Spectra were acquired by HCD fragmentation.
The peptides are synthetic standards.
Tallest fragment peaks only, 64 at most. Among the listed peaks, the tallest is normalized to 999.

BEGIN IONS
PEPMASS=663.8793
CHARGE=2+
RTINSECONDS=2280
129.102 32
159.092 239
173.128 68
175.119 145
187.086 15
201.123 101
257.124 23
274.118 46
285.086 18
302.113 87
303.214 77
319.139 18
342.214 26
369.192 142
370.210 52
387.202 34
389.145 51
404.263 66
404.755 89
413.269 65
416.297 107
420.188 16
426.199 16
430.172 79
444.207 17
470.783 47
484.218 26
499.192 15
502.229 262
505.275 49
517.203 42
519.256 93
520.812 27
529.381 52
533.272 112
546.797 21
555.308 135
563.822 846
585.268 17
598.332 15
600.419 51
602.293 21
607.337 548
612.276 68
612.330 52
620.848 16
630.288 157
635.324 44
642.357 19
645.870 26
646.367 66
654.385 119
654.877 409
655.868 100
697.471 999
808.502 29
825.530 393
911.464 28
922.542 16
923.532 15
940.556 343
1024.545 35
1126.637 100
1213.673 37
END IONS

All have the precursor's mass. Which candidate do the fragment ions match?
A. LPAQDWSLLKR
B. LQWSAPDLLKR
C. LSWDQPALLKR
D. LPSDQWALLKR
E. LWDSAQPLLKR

C
Matched fragment ions of the b and y series: 8 for A, 8 for B, 20 for C, 9 for D and 11 for E.

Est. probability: 0.99
Fragment matches: y6 (697.471), y9++ (563.822), y10++ (607.337), precursor-H2O++ (654.877), y7 (825.530), y8 (940.556), b4 (502.229), W immonium (159.092), b5 (630.288), y1 (175.119), b3-H2O (369.192), y9-NH3++ (555.308), y3 (416.297), b2 (201.123), y9 (1126.637), y7-NH3++ (404.755), int WD (302.113), int WDQ (430.172), y2 (303.214), b5-H2O (612.276), a2 (173.128), y7++ (413.269), y4 (529.381), y5 (600.419), int SWD (389.145), y8++ (470.783), int SW (274.118), int SWDQ (517.203), y10 (1213.673), b9 (1024.545), b3 (387.202), y7-NH3 (808.502), b8 (911.464), b4-H2O (484.218), a5 (602.293), y8-H2O (922.542), y10-H2O++ (598.332), y8-NH3 (923.532)